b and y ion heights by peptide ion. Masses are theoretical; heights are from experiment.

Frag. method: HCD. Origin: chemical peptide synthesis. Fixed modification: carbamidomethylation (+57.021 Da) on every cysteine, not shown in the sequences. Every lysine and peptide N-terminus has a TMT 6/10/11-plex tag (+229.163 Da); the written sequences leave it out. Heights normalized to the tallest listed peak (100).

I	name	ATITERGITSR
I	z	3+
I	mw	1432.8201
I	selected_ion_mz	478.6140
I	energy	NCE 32
Ion m/z	Abund	annotation
175.119	47.9	y1
262.151	8.3	y2
301.207	10.4	b1
345.206	41.7	y6++
363.199	29.2	y3
402.255	56.2	b2
409.728	6.2	y7++
451.269	35.4	b6++
460.251	8.3	y8++
476.283	16.7	y4
479.780	16.7	b7++
515.339	54.2	b3
516.793	4.2	y9++
533.304	100.0	y5
536.322	20.8	b8++
567.317	25.0	y10++
586.845	41.7	b9++
616.387	70.8	b4
630.361	70.8	b10++
745.429	33.3	b5

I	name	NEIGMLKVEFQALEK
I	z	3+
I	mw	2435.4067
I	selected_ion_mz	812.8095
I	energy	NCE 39
Ion m/z	Abund	annotation
344.213	36.0	b1
376.276	100.0	y1
473.256	96.0	b2
505.318	48.0	y2
586.340	40.0	b3
618.402	48.0	y3
622.875	88.0	b7++
643.361	28.0	b4
672.410	40.0	b8++
689.440	56.0	y4
736.931	92.0	b9++
774.402	28.0	b5
775.471	20.0	y9++
810.465	36.0	b10++
817.498	28.0	y5
832.013	12.0	y10++
874.495	56.0	b11++
887.486	20.0	b6
897.534	4.0	y11++
910.013	32.0	b12++
926.044	28.0	y12++
964.567	36.0	y6
966.555	20.0	b13++
982.586	20.0	y13++
1031.076	16.0	b14++
1047.108	8.0	y14++
1093.609	28.0	y7
1192.677	16.0	y8

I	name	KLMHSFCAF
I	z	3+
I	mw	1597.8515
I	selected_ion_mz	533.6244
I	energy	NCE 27
Ion m/z	Abund	annotation
166.086	91.1	y1
237.123	42.2	y2
350.760	4.4	b2++
397.154	24.4	y3
416.280	13.3	b3++
484.809	73.4	b4++
528.325	100.0	b5++
601.860	97.8	b6++
681.875	77.8	b7++
717.393	48.9	b8++

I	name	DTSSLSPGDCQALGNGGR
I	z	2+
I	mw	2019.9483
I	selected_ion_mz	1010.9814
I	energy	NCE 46
Ion m/z	Abund	annotation
175.119	37.0	y1
232.140	4.0	y2
289.162	17.0	y3
345.197	100.0	b1
403.205	11.0	y4
446.245	36.0	b2
460.226	20.0	y5
524.235	5.0	y10++
533.277	47.0	b3
573.310	12.0	y6
620.309	93.0	b4
644.347	10.0	y7
733.393	32.0	b5
772.406	7.0	y8
820.425	44.0	b6
932.437	41.0	y9
1089.526	10.0	b9
1201.538	11.0	y12